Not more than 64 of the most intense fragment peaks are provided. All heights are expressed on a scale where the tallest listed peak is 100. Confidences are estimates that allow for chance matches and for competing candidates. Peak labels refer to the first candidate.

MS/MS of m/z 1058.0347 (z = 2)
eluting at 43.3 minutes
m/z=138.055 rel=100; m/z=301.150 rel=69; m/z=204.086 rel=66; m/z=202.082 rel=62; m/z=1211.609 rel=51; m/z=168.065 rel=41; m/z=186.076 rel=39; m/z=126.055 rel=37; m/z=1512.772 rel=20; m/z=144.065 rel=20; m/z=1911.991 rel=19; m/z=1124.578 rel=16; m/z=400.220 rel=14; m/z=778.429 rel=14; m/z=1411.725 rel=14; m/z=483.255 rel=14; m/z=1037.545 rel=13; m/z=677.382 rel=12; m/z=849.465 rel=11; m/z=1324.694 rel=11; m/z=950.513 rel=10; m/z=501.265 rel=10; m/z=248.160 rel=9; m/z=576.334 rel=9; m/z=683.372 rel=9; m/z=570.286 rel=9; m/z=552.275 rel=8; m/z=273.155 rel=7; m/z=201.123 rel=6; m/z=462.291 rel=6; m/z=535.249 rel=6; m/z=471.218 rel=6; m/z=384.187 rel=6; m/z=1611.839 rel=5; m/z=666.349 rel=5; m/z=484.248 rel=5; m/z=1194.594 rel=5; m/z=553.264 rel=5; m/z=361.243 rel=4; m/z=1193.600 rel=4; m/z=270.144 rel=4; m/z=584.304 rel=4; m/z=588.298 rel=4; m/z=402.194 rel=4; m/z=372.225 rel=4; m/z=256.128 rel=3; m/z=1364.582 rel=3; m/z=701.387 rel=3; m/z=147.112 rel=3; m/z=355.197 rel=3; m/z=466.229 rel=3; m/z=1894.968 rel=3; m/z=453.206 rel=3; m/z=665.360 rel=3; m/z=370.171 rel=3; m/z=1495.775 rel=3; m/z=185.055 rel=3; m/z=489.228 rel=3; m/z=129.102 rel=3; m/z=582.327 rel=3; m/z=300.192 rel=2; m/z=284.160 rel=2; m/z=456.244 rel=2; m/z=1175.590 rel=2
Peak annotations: y1 at 147.112 | y2 at 248.160 | y3 at 361.243 | y4 at 462.291 | y5 at 576.334 | y6 at 677.382 | y7 at 778.429 | y8 at 849.465 | y9 at 950.513 | y10 at 1037.545 | y11 at 1124.578 | y12 at 1211.609 | y13 at 1324.694 | y14 at 1411.725 | y15 at 1512.772 | y16 at 1611.839 | b2 at 202.082 | b3 at 301.150 | b4 at 400.220 | b5 at 501.265 | b6 at 588.298 | b7 at 701.387 | y1-18 at 129.102 | y12-18 at 1193.600 | b2-17 at 185.055 | b5-18 at 483.255 | b6-18 at 570.286 | b7-18 at 683.372 | a3 at 273.155 | a4 at 372.225 | HexNAc fragment at 138.055 | HexNAc fragment at 144.065 | HexNAc-2H2O at 168.065 | HexNAc-H2O at 186.076 | HexNAc at 204.086 | Y0 at 1911.991 | VT internal at 201.123 | VVT internal at 300.192 | y12-18 13C at 1194.594
Interpretation: SNVVTSISSSTATTNTITK, carrying O-linked sugar of composition HexNAc1 (+203.079 Da) at an undetermined site (90%)

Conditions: Sample source (organism): Drosophila melanogaster. Protease: trypsin. Instrument: Q Exactive; fragmentation: HCD.